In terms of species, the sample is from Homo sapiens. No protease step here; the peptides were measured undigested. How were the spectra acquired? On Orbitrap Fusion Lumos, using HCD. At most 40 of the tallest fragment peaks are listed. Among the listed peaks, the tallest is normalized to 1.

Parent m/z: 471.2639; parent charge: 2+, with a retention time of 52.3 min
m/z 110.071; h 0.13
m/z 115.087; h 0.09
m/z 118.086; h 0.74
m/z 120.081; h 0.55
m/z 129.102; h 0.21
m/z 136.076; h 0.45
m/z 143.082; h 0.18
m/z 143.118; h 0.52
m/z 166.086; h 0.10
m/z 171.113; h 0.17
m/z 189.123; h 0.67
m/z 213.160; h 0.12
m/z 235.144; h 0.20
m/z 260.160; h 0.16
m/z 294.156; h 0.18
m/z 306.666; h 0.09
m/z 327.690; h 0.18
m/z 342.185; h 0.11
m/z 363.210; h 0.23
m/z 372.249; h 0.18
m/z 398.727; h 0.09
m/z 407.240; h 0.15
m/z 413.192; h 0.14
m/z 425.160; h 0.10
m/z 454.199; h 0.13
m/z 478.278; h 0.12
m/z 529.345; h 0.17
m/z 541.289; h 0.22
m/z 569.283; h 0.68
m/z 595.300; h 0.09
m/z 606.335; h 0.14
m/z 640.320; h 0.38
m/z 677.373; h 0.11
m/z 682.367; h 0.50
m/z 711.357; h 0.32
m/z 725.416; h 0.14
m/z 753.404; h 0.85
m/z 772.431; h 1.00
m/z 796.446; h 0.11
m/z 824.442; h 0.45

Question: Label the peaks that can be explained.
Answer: 110.071 [H immonium]; 115.087 [AA-CO internal]; 118.086 [y1]; 120.081 [F immonium]; 143.082 [AA internal]; 171.113 [y2-H2O]; 189.123 [y2]; 213.160 [VI internal]; 260.160 [y3]; 294.156 [HGV internal]; 407.240 [HGVI internal]; 413.192 [b3]; 541.289 [a5]; 569.283 [b5]; 682.367 [b6]; 753.404 [b7]; 796.446 [a8]; 824.442 [b8]

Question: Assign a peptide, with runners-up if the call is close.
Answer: FQHGVIAAV (very strong, 99%)